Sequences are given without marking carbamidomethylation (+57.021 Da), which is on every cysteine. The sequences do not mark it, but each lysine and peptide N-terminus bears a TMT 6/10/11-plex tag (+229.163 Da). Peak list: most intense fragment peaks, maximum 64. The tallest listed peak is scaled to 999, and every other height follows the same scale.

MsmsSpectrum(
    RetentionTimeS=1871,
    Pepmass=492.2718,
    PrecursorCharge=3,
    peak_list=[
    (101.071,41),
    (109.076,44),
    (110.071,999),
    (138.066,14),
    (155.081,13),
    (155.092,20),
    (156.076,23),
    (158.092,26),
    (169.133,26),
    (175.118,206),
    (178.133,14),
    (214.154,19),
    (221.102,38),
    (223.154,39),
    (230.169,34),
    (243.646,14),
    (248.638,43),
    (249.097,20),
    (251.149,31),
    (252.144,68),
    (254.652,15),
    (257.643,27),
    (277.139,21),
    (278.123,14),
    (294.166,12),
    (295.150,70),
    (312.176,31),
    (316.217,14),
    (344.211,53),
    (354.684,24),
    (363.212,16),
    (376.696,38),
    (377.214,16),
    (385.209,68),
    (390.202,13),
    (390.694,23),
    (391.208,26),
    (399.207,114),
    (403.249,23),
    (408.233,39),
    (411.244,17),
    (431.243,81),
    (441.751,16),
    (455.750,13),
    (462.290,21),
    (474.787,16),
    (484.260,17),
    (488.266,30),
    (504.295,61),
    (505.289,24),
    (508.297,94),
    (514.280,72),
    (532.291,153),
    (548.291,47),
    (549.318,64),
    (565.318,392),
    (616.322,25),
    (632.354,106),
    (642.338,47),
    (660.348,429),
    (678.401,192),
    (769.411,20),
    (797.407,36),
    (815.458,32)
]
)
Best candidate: NSTQHLGPVHR
Reliability: very strong, 99%
Elemental formula: C60[13C]4H104N21[15N]O18; Calculated mass: 1473.8003 Da; Error: -4.6 ppm; Bonds covered: 10 of 10; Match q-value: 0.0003; Organism: Mus musculus; Order taken from the database: none
Marked peaks: 101.07 is Imm-Q, 110.07 is Imm-H, 155.08 is internal GP, 158.09 is y1-NH3, 175.12 is y1, 223.15 is internal HL-CO, 230.17 is cleaved tag, 251.15 is internal HL, 254.65 is y4^2, 294.17 is y2-H2O, 295.15 is y2-NH3, 312.18 is y2, 316.22 is a1, 344.21 is b1, 390.20 is b5-H2O^2, 390.69 is b5-NH3^2, 391.21 is internal GPVH, 399.21 is b5^2, 403.25 is a2, 408.23 is y7^2, 411.24 is y3, 431.24 is b2, 455.75 is b6^2, 484.26 is b7^2, 504.30 is a3, 508.30 is y4, 514.28 is b3-H2O, 532.29 is b3, 548.29 is y5-NH3, 565.32 is y5, 632.35 is a4, 642.34 is b4-H2O, 660.35 is b4, 678.40 is y6, 769.41 is a5, 797.41 is b5, 815.46 is y7

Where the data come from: The biological material was derived from Mus musculus. Recorded for this sample: material: CD4+ T cell blasts; extract: streptavidin affinity purification; mixed: p110δ-AviTag vs control pull-down, unstimulated vs TCR-stimulated. The digesting enzyme was trypsin. Data were collected with HCD fragmentation on Q Exactive Plus.